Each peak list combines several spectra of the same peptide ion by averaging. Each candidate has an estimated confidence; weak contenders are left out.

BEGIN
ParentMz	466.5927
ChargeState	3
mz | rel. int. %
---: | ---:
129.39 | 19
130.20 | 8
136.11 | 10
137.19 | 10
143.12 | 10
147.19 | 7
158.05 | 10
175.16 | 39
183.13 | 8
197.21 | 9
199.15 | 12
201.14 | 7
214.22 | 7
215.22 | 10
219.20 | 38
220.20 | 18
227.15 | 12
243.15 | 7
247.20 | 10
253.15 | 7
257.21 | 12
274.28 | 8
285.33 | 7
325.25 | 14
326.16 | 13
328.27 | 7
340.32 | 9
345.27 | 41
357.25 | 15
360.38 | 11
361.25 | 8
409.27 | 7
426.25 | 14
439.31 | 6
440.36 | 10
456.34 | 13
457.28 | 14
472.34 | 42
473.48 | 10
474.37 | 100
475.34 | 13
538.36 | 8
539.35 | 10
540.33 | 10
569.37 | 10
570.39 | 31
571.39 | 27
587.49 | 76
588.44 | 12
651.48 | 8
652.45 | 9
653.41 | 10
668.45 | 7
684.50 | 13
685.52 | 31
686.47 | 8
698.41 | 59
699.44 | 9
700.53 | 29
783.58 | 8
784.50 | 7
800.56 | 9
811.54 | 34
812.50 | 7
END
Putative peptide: KIDDPELLEAVR
Est. probability: 99%
Mods: none
Theoretical neutral mass: 1396.7562 Da
Bond coverage: 9 of 11
Order taken from the database: K1-D3
Peak annotations: y1 +R at 175.16; y2 +V at 274.28; y3 +A at 345.27; y4 +E at 474.37; y5 +L at 587.49; y6 +L at 700.53; b3 +KID at 357.25; b4 +D at 472.34; b5 +P at 569.37; b6 +E at 698.41; b7 +L at 811.54; y2-NH3 at 257.21; y3-NH3 at 328.27; y4-H2O at 456.34; y4-NH3 at 457.28; b3-NH3 at 340.32; a2 at 214.22; b4 M+1 at 473.48; y4 M+1 at 475.34; y5 M+1 at 588.44; b6 M+1 at 699.44

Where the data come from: The origin of the sample is Zea mays. Fragmentation = HCD. Fragments were measured at unit resolution, so match them within 0.5 m/z.